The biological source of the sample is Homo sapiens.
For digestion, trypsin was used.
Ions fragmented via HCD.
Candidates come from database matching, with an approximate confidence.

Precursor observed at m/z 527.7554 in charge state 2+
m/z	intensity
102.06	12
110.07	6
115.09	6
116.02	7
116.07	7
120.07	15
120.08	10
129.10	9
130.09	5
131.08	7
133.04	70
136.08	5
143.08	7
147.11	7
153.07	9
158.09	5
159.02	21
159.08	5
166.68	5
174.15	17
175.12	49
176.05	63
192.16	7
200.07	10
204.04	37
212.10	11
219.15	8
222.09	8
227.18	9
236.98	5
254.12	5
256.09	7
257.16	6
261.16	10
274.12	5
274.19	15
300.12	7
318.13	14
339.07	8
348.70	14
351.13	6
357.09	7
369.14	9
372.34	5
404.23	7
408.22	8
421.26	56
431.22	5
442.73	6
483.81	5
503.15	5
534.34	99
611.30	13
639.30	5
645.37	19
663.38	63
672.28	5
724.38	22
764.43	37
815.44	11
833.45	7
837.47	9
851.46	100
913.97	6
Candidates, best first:
1. [Carbamyl]-C[Carbamidomethyl]STELFVR (prob. 0.99)
Modified residues: carbamylation on the N-terminus and carbamidomethylation on C1; Formula: C44H71N13O15S; Calculated monoisotopic mass: 1053.4913 Da; Precursor mass error: +4.7 ppm; Explained intensity: 66%
Interpreted peaks: {"102.06": "immonium E", "120.08": "immonium F", "133.04": "immonium C(cam)", "158.09": "y1-NH3", "175.12": "y1", "176.05": "a1", "204.04": "b1", "257.16": "y2-NH3", "261.16": "int. LF", "274.19": "y2", "300.12": "int. STE-H2O", "318.13": "int. STE", "404.23": "y3-NH3", "421.26": "y3", "431.22": "int. STEL", "503.15": "b4-H2O", "534.34": "y4", "645.37": "y5-H2O", "663.38": "y5", "764.43": "y6", "833.45": "y7-H2O", "851.46": "y7"}